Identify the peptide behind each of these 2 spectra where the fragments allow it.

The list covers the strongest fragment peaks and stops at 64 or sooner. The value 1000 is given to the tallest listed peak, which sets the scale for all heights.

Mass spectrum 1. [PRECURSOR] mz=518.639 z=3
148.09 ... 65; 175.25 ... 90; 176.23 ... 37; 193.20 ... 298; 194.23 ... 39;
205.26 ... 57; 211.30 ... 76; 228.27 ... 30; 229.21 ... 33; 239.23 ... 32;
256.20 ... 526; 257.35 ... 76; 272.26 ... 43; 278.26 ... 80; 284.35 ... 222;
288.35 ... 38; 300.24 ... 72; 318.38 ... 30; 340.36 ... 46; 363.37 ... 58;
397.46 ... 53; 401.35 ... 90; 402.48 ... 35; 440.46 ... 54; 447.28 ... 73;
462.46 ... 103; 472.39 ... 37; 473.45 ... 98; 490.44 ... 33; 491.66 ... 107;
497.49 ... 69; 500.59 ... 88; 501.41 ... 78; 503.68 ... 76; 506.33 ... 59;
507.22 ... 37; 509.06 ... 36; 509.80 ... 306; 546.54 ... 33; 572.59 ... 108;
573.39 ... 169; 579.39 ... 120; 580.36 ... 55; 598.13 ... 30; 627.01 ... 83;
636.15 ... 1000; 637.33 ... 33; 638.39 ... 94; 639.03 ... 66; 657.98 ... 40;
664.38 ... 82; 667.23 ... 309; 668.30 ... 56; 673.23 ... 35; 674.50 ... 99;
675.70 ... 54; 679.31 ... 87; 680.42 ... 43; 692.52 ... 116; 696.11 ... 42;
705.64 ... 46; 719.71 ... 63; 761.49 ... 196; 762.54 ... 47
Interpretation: (cam)-LILTLTHGSVVSTR (likely)
Precursor neutral mass: 1552.895 Da
Fragment assignments:
* 636.15 = y12++
* 256.20 = a2+
* 284.35 = b2+
* 579.39 = y11++
* 692.52 = y13++
* 462.46 = y4+
* 175.25 = y1+
* 627.01 = y12-H2O++
* 363.37 = y3+
* 397.46 = b3+
* 705.64 = y7+
* 472.39 = y9++

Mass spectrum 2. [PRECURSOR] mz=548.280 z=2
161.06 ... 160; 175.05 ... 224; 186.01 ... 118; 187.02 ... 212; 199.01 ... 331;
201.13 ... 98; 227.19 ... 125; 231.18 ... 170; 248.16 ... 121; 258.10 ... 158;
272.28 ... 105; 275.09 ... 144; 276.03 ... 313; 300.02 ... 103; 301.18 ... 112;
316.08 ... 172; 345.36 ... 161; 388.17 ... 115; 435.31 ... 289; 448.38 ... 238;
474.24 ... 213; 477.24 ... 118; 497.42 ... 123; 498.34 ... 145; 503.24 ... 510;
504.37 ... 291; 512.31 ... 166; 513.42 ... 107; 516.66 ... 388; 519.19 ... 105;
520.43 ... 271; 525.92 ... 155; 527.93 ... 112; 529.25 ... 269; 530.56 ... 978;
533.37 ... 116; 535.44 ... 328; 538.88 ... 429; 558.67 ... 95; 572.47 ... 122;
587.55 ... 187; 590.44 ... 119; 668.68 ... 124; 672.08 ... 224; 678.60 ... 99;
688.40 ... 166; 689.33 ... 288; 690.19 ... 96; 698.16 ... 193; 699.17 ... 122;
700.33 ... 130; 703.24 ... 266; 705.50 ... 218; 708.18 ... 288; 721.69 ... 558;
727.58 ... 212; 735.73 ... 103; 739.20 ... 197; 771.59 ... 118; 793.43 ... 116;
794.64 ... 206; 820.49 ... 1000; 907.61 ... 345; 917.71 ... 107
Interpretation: (cam)-MSDGLFLQK (toss-up); alternatively M(cam)SDGLFLQK (toss-up)
The fragments leave the site open.
Source protein: Isocitrate dehydrogenase [NAD] subunit alpha, mitochondrial (Idh3a, Q9D6R2)
Precursor neutral mass: 1094.545 Da
Fragment assignments under the best match:
* 820.49 = y7+
* 538.88 = prec-H2O++
* 907.61 = y8+
* 535.44 = y4+
* 276.03 = b2+
* 708.18 = b6+
* 448.38 = b4+
* 705.50 = y6+
* 161.06 = a1+
* 275.09 = y2+
* 248.16 = a2+
* 388.17 = y3+

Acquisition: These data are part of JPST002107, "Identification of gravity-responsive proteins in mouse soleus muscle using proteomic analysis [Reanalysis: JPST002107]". Sample source (organism): Mus musculus. The protease here was trypsin. Recorded on LTQ Orbitrap Elite. The fragment scans are low resolution (about ±0.5 m/z).